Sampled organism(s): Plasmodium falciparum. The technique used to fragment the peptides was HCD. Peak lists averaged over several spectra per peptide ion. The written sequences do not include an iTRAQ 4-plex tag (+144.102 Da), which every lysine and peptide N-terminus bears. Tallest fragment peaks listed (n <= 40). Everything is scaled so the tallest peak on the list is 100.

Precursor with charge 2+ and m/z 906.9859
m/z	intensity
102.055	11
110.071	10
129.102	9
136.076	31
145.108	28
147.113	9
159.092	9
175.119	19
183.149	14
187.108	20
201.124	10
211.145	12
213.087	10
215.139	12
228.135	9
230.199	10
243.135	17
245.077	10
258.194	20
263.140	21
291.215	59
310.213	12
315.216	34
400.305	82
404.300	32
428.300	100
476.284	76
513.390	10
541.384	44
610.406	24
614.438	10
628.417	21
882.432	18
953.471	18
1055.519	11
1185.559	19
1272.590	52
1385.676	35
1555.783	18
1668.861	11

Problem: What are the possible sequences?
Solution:
1. LGIISMTASGFDSLTR [near certain, 99%]

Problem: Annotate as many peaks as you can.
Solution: whole tag (145.108), y1 (175.119), internal IS (201.124), internal LT (215.139), a1 (230.199), b1 (258.194), b2 (315.216), a3 (400.305), b3 (428.300), y4 (476.284), a4 (513.390), b4 (541.384), b5-H2O (610.406), b5 (628.417), y8 (882.432), y9 (953.471), y11 (1185.559), y12 (1272.590), y13 (1385.676), y15 (1555.783)

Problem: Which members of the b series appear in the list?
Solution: b1, b2, b3, b4 and b5.